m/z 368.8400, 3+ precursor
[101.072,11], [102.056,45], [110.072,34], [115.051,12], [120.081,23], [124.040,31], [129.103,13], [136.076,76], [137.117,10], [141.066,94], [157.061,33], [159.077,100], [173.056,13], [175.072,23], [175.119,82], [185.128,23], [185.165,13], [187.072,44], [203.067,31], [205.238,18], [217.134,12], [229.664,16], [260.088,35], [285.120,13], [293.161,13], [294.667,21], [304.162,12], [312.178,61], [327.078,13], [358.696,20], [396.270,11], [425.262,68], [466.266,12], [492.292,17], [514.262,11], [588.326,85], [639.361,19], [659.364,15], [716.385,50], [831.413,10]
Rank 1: GESDGAYIHR (confident, 99%)
Modified residues: none | Elemental formula: C46H69N15O17 | Calculated monoisotopic mass: 1103.4996 Da | Precursor error: -1.3 ppm | Explained intensity: 65% | Cleavages seen: 8 of 9 | Protein match: Coiled-coil domain-containing protein 137 (CCDC137, Q6PK04) | Position in protein: 119-128 | Measured neutral mass: 1103.498 Da | Stretches of unproven order: G1-E2
Explained peaks:
[101.072,11] none, [102.056,45] E immonium, [110.072,34] H immonium, [115.051,12] none, [120.081,23] none, [124.040,31] none, [129.103,13] none, [136.076,76] Y immonium, [137.117,10] none, [141.066,94] none, [157.061,33] none, [159.077,100] a2, [173.056,13] internal-DG, [175.072,23] internal-SD-CO, [175.119,82] y1, [185.128,23] none, [185.165,13] none, [187.072,44] b2, [203.067,31] internal-SD, [205.238,18] none, [217.134,12] none, [229.664,16] none, [260.088,35] internal-SDG, [285.120,13] none, [293.161,13] none, [294.667,21] y4^2, [304.162,12] none, [312.178,61] y2, [327.078,13] none, [358.696,20] y6^2, [396.270,11] none, [425.262,68] y3, [466.266,12] none, [492.292,17] none, [514.262,11] none, [588.326,85] y4, [639.361,19] none, [659.364,15] y5, [716.385,50] y6, [831.413,10] y7

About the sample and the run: The origin of the sample is Homo sapiens. Sample details: strain: HEK293; material: cells; method: SILAC labelling; fraction: 06. Digestion was done with trypsin. The fragments were produced by HCD.